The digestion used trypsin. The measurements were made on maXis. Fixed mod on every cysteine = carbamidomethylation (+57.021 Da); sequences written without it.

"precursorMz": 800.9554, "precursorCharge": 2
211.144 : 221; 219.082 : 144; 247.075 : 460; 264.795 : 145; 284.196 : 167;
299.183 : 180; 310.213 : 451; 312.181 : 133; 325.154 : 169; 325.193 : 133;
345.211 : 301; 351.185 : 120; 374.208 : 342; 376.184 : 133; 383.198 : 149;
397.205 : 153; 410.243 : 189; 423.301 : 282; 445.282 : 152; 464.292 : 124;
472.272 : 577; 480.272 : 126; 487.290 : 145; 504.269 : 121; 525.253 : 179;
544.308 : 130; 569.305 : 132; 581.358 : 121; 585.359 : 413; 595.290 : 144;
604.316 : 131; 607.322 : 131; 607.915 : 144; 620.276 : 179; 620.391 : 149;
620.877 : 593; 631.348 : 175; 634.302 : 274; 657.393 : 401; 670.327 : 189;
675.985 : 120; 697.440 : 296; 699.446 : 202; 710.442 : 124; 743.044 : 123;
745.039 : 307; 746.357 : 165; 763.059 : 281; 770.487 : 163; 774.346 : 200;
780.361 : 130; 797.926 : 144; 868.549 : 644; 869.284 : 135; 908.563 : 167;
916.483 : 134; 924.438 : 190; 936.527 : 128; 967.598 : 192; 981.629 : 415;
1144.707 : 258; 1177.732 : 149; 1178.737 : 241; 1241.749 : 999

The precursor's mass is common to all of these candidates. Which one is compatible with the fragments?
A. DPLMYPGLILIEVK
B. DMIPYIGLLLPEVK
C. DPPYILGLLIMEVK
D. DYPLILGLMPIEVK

The answer is B, DMIPYIGLLLPEVK. Series b and y, matched ions: 4 for A, 8 for B, 0 for C and 1 for D.

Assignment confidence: 99%
Fragment annotation:
y11 1241.75
y8 868.55
y4 472.27
b2 247.08
y9 981.63
y5 585.36
int PYIGLL 657.39
int IPY 374.21
y10 1144.71
b5 620.28
int IGL 284.20
int IPYI 487.29
a2 219.08
int PYIGL 544.31